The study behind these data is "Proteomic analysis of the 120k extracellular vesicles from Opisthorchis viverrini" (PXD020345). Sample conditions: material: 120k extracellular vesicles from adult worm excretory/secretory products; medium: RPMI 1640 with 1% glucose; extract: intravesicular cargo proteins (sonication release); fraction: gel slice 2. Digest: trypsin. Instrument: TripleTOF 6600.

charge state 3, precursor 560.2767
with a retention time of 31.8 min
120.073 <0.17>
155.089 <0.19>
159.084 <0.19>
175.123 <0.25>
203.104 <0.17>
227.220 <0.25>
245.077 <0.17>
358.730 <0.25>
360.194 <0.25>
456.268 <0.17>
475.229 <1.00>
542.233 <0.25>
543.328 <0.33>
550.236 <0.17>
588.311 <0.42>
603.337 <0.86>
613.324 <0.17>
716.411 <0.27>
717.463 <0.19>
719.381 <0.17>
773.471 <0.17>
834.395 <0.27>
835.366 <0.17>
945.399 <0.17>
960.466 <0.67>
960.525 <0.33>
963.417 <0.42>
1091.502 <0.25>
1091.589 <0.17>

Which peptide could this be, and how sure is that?
RVAEFLEDMIDGQR
How sure: 0.99

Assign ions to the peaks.
175.12 = y1, 360.19 = y3, 475.23 = y4, 588.31 = y5, 834.40 = y7, 963.42 = y8, 456.27 = b4, 603.34 = b5, 716.41 = b6, 960.47 = b8, 1091.50 = b9, 945.40 = y8-H2O, 245.08 = internal-ED